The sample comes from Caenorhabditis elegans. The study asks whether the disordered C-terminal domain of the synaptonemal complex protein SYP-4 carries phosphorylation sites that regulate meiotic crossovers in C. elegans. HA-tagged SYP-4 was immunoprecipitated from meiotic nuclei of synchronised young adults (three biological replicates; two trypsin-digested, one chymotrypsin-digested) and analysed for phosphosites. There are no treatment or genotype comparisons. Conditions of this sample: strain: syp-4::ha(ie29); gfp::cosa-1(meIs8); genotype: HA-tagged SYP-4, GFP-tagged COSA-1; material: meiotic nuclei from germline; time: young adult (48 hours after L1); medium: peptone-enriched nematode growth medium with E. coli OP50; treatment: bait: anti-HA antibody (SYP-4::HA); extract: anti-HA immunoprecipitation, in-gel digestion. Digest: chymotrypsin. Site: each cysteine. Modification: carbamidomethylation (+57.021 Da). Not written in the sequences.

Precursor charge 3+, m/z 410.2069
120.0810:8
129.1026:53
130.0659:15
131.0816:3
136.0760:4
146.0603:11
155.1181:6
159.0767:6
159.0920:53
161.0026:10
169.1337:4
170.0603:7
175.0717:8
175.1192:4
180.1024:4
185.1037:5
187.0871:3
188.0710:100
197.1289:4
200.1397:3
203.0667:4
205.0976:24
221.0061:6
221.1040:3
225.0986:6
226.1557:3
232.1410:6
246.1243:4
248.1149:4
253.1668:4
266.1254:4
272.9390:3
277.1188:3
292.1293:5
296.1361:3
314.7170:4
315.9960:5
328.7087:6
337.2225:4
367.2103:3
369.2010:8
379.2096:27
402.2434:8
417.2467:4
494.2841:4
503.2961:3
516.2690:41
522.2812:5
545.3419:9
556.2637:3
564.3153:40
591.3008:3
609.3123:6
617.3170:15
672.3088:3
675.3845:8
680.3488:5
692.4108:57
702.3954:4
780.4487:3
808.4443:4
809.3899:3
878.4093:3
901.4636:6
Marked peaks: 120.0810 b(3)-H2O++; 159.0920 immonium W; 187.0871 y(1)-H2O; 200.1397 b(2); 205.0976 y(1); 292.1293 y(2); 780.4487 a(8); 808.4443 b(8)
Hits:
1. KAGKQHSAESW	fairly high, 95%
Mods: none; Monoisotopic mass: 1227.5996 Da; Bond coverage: 4 of 10; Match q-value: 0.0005; Taxon: Caenorhabditis elegans; Precursor neutral mass: 1227.599 Da; Residues whose order the peaks leave open: K1-A2, G3-A8